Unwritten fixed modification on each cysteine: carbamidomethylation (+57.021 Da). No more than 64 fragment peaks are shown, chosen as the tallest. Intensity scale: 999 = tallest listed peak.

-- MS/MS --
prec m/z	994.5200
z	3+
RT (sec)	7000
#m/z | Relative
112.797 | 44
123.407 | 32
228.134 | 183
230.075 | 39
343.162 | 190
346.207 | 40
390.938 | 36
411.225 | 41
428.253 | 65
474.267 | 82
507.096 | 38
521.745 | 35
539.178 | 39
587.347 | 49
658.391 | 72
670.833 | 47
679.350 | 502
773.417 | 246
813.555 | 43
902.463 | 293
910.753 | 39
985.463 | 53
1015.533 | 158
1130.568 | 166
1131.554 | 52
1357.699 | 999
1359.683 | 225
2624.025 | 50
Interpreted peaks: 1357.699 y_12 | 679.350 y_12(2+) | 902.463 y_8 | 773.417 y_7 | 343.162 LND internal | 228.134 LN internal | 1130.568 y_10 | 1015.533 y_9 | 474.267 y_4 | 658.391 y_6 | 428.253 ALKD internal | 587.347 y_5 | 670.833 y_12-NH3(2+) | 346.207 y_3 | 230.075 ND internal
Peptide matches: {"[Acetyl]-EQRGENALKDAKNKLNDLEDALQQAK": "90%"}
PTMs: acetylation on the N-terminus | Chemical formula: C124H209N39O46 | Theoretical neutral mass: 2980.5214 Da | Error: +5.6 ppm | Matched intensity: 81% | Neutral mass: 2980.538 Da | Order taken from the database: E1-K14, L15-N16, Q24-K26

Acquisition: Material from Homo sapiens was analysed. Acquired with HCD fragmentation.